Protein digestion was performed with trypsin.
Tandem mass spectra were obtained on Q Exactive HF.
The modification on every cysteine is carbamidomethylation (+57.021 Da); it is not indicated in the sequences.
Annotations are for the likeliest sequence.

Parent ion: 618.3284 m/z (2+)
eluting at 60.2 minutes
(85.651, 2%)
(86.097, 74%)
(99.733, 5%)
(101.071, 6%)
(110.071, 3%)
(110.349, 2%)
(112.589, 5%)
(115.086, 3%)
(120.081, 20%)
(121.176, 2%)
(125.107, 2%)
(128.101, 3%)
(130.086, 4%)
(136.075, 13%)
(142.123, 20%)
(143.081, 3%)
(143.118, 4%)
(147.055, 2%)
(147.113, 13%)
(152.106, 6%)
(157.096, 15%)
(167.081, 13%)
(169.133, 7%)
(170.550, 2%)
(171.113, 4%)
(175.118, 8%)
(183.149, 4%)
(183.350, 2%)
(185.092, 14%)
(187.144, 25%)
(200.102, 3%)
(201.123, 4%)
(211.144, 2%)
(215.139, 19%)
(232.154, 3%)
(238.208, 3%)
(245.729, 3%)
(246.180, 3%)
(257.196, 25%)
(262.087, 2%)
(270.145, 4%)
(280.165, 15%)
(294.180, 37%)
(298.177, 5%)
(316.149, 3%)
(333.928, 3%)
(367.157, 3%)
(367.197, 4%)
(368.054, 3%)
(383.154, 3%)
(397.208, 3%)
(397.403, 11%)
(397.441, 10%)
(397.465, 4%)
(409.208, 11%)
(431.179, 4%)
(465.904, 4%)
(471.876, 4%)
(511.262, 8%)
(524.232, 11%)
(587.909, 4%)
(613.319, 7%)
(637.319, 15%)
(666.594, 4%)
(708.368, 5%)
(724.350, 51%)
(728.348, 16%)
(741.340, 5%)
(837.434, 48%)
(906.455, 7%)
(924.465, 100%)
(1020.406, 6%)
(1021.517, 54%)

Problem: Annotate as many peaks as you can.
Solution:
ion	m/z
y1 +K	147.113
y2 +F	294.180
y3 +D	409.208
y4 +D	524.232
y5 +L	637.319
y6 +S	724.350
y7 +L	837.434
y8 +S	924.465
y9 +P	1021.517
y9^2	511.262
b2 +LT	215.139
y1-17	130.086
y8-18	906.455
a2	187.144
internal PS-28	157.096
internal PS-18	167.081
internal PS	185.092
internal SL	201.123
internal PSL-18	280.165
internal PSL	298.177
internal SLD	316.149
internal SLDD	431.179
internal PSLSLD	613.319
imm(L/I)	86.097
imm(F)	120.081

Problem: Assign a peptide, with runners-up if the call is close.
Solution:
1. LTPSLSLDDFK - 99%

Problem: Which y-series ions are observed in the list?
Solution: y1, y2, y3, y4, y5, y6, y7, y8 and y9.